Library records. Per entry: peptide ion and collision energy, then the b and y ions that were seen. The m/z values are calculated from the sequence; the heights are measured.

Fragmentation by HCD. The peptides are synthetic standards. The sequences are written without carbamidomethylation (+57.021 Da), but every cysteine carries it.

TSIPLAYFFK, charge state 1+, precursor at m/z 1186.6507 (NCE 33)
147.113 8 y1
294.181 24 y2
302.171 6 b3
399.224 8 b4
441.250 39 y3
512.308 3 b5
583.345 6 b6
604.313 50 y4
675.350 29 y5
746.408 4 b7
788.434 4 y6
885.487 100 y7
998.571 8 y8

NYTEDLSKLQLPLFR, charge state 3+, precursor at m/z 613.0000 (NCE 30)
175.119 10 y1
266.666 9 y4 2+
278.114 25 b2
322.187 3 y2
379.161 7 b3
435.271 4 y3
507.827 7 y8 2+
532.324 72 y4
551.343 13 y9 2+
607.885 13 y10 2+
645.408 25 y5
665.398 30 y11 2+
729.919 34 y12 2+
736.315 2 b6
773.467 29 y6
780.443 100 y13 2+
861.975 5 y14 2+
886.551 31 y7
1014.646 7 y8
1064.526 2 b9
1101.678 10 y9

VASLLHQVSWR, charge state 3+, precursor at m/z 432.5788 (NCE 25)
171.113 19 b2
175.119 2 y1
258.145 1 b3
361.198 2 y2
406.712 27 y6 2+
448.230 8 y3
463.254 19 y7 2+
519.796 8 y8 2+
547.299 10 y4
563.312 100 y9 2+
598.830 83 y10 2+
675.357 16 y5
812.416 13 y6
925.500 4 y7

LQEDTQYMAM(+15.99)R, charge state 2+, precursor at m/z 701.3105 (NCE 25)
175.119 5 y1
242.150 73 b2
322.154 7 y2
371.193 16 b3
393.191 20 y3
486.219 9 b4
524.232 24 y4
580.739 3 y9 2+
587.267 5 b5
644.768 16 y10 2+
687.295 31 y5
715.326 4 b6
815.354 18 y6
878.389 4 b7
916.402 18 y7
1009.430 2 b8
1031.428 30 y8
1160.471 100 y9
1288.530 1 y10

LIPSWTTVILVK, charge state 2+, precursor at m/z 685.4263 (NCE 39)
147.113 82 y1
227.175 63 b2
246.181 69 y2
359.265 62 y3
387.260 7 y7 2+
472.349 64 y4
571.418 28 y5
572.342 24 y10 2+
672.465 53 y6
773.513 97 y7
898.503 18 b8
959.592 89 y8
1046.625 100 y9
1143.677 36 y10

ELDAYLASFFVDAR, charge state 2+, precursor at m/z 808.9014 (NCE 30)
175.119 9 y1
246.156 35 y2
358.161 21 b3
361.183 7 y3
429.198 14 b4
592.261 9 b5
607.320 18 y5
754.388 17 y6
841.420 58 y7
912.457 100 y8
1025.542 85 y9
1188.605 33 y10
1259.642 8 y11
1374.669 15 y12

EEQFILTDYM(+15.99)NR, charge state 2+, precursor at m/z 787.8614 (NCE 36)
175.119 20 y1
259.092 20 b2
289.162 12 y2
387.151 82 b3
436.197 6 y3
534.219 30 b4
599.261 50 y4
647.304 4 b5
714.288 28 y5
815.335 68 y6
928.419 100 y7
1041.503 36 y8
1188.572 18 y9

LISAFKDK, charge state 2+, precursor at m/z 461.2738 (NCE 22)
147.113 2 y1
227.175 29 b2
314.207 2 b3
348.190 7 y6 2+
390.235 2 y3
404.732 6 y7 2+
537.303 4 y4
608.340 5 y5
695.372 100 y6
775.435 3 b7
808.456 6 y7